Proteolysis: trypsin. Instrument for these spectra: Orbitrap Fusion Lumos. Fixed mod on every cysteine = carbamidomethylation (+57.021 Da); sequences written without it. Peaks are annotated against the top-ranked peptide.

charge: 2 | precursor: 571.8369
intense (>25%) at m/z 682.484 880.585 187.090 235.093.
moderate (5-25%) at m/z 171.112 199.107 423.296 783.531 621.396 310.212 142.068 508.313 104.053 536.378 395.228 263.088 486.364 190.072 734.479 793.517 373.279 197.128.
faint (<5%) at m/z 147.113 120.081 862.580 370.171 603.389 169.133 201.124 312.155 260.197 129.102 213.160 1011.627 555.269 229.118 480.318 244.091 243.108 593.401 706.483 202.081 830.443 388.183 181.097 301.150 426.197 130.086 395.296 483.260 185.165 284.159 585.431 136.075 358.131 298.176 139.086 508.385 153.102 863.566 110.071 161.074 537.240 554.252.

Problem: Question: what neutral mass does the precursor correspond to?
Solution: 1141.659 Da, calculated as (m/z − 1.00728) × 2.

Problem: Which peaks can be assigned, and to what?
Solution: 104.053: immonium M, 129.102: y1-H2O, 130.086: y1-NH3, 147.113: y1, 169.133: internal PV-CO, 171.112: internal PT-CO, 181.097: internal PT-H2O, 185.165: internal VI-CO, 197.128: internal PV, 199.107: internal PT, 213.160: internal VI, 235.093: a2, 260.197: y2, 263.088: b2, 298.176: internal TPV, 310.212: internal PVI, 373.279: y3, 395.228: internal PTPV, 423.296: internal PVIL, 486.364: y4, 508.313: internal PTPVI, 536.378: internal PVILL, 585.431: y5, 621.396: internal PTPVIL, 682.484: y6, 783.531: y7, 862.580: y8-H2O, 863.566: y8-NH3, 880.585: y8, 1011.627: y9

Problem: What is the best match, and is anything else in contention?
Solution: MMPTPVILLK
Certainty: 99%
Other candidates: none in contention

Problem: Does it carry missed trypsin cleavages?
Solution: The peptide contains none.